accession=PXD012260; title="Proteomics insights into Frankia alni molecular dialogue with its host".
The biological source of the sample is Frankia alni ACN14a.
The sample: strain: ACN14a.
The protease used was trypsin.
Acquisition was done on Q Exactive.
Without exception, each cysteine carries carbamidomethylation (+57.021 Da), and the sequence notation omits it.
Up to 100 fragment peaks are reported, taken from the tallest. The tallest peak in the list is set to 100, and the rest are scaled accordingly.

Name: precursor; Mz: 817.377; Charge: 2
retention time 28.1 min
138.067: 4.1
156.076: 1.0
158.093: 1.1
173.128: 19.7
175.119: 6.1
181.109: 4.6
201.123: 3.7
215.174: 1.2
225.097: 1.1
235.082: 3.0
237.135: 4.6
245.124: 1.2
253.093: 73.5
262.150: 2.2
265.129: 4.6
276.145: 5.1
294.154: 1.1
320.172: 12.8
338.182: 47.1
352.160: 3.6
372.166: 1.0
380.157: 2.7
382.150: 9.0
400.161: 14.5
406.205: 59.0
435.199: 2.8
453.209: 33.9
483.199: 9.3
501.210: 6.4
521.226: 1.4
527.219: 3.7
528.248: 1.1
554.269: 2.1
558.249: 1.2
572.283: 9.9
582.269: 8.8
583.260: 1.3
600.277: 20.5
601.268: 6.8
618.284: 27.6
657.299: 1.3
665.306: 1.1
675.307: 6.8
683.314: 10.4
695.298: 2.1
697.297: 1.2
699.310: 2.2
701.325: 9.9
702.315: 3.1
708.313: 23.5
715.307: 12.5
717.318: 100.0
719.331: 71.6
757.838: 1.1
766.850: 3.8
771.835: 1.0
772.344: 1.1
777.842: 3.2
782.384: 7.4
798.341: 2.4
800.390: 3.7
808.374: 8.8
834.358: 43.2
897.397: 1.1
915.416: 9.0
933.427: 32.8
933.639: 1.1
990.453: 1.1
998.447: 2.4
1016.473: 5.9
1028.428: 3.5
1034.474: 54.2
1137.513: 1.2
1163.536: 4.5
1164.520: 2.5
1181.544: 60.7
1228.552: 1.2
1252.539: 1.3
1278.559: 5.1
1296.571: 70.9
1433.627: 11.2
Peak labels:
y1 +R: 175.119
y2 +S: 262.150
y4 +GS: 406.205
y5 +D: 521.226
y6 +P: 618.284
y7 +T: 719.331
y8 +D: 834.358
y9 +V: 933.427
y10 +T: 1034.474
y11 +F: 1181.544
y12 +D: 1296.571
y13 +H: 1433.627
y13^2+: 717.318
y14^2+ +V: 766.850
b2 +TV: 201.123
b3 +H: 338.182
b4 +D: 453.209
b5 +F: 600.277
b6 +T: 701.325
b7 +V: 800.390
b8 +D: 915.416
b9 +T: 1016.473
b11 +PD: 1228.552
y1-NH3: 158.093
y2-NH3: 245.124
y11-H2O: 1163.536
y11-NH3: 1164.520
y12-H2O: 1278.559
y13-H2O^2+: 708.313
b3-H2O: 320.172
b4-H2O: 435.199
b5-H2O: 582.269
b6-H2O: 683.314
b7-H2O: 782.384
a2: 173.128
a5: 572.283
p-H2O^2+: 808.374
int(HD-CO): 225.097
int(VH): 237.135
int(HD): 253.093
int(VHD): 352.160
int(HDF): 400.161
int(HDFT): 501.210
First choice: TVHDFTVDTPDGSSR
Estimated confidence: 99%
Close rivals: none close
Formula: C68H104N20O27; Calculated mass: 1632.7380 Da; Intensity explained: 89%; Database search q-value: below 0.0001; Source protein: Glutathione peroxidase (btuE, Q0RPU4)